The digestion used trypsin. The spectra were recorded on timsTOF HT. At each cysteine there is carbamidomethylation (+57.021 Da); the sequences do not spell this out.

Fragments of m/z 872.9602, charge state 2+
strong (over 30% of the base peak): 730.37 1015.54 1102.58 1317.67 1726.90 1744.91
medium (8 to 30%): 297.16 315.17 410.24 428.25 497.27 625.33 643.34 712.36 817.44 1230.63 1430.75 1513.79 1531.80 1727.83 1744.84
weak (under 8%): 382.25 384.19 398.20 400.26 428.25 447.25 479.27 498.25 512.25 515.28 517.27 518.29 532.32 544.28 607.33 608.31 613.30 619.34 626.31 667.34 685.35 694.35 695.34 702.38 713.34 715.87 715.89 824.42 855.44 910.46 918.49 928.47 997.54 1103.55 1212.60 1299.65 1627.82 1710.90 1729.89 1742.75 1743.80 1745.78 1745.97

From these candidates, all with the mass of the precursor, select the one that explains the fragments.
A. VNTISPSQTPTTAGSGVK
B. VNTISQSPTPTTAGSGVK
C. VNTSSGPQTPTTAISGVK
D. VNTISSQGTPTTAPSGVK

Final answer: B, VNTISQSPTPTTAGSGVK.

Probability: 0.99
Fragment assignments: 297.16 b3-H2O, 315.17 b3, 400.26 a4, 410.24 b4-H2O, 428.25 b4, 447.25 y5, 497.27 b5-H2O, 498.25 b5-NH3, 515.28 b5, 518.29 y6, 619.34 y7, 625.33 b6-H2O, 626.31 b6-NH3, 643.34 b6, 702.38 y8-H2O, 712.36 b7-H2O, 715.87 y15++, 730.37 b7, 817.44 y9, 910.46 b9-H2O, 918.49 y10, 928.47 b9, 997.54 y11-H2O, 1015.54 y11, 1102.58 y12, 1230.63 y13, 1299.65 y14-H2O, 1317.67 y14, 1430.75 y15, 1513.79 y16-H2O, 1531.80 y16, 1627.82 y17-H2O, 1744.91 parent